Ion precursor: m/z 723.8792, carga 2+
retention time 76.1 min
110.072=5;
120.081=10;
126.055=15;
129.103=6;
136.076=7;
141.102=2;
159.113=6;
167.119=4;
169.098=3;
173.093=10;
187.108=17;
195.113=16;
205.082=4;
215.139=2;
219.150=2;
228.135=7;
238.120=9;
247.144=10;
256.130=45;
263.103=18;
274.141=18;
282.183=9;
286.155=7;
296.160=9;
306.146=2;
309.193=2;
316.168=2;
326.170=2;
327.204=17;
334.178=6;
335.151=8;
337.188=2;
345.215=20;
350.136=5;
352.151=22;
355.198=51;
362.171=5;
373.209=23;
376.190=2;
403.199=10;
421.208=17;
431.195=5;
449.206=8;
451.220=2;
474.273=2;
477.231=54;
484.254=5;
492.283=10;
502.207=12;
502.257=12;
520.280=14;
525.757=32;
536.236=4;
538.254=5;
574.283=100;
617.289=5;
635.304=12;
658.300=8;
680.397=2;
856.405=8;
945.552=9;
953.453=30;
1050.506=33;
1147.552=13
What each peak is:
m/z 159.113: a2
m/z 169.098: b2-H2O
m/z 187.108: b2
m/z 282.183: b3-H2O
m/z 296.160: internal PPT
m/z 335.151: y2
m/z 477.231: y8²⁺
m/z 525.757: y9²⁺
m/z 574.283: y10²⁺
m/z 658.300: y5
m/z 856.405: y7
m/z 953.453: y8
m/z 1050.506: y9
m/z 1147.552: y10
What it could be:
  VSLPPPPTPPEC[Carbamidomethyl]R 99%
Formula: C64H103N17O19S
Theoretical neutral mass: 1445.7337 Da
Matched intensity: 40%
Protein match: UMOD/GP2/OIT3-like D8C domain-containing protein (NEMVEDRAFT_v1g239786, A7RPI5)
Position in protein: 559-571

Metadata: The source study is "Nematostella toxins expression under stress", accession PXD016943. The sample was taken from Nematostella vectensis. Conditions of this sample: material: whole polyps (3 females pooled); strain: North Carolina population; treatment: control (20 °C, normal conditions). enzyme=trypsin. Fragmentation was carried out by HCD, with Q Exactive as the instrument.